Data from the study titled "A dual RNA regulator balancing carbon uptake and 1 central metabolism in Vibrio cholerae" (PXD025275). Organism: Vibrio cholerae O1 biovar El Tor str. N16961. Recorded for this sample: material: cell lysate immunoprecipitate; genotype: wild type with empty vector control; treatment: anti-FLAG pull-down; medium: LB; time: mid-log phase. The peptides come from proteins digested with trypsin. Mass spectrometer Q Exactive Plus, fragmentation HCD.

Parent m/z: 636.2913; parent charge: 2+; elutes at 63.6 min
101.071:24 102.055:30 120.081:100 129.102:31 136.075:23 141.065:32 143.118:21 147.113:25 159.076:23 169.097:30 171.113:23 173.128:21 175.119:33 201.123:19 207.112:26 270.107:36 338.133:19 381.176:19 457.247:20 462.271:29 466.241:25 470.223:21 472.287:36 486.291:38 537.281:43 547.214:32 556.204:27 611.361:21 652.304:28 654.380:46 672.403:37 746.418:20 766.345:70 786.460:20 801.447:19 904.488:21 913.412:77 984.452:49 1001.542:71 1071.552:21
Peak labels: 175.119 [y(1)+] | 466.241 [y(4)+] | 537.281 [y(5)+] | 652.304 [y(6)+] | 766.345 [y(7)+] | 913.412 [y(8)+] | 984.452 [y(9)+] | 159.076 [b(2)+] | 141.065 [b(2)-H2O+] | 270.107 [b(3)-H2O+] | 102.055 [imm(E)] | 120.081 [imm(F)]
Peptide call: GTEAFNDASGFR
Confidence: fairly high
Runners-up: none in contention
Molecular formula: C54H78N16O20
Precursor error: +8.0 ppm
Intensity explained: 42%
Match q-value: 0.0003
Taxon: Vibrio cholerae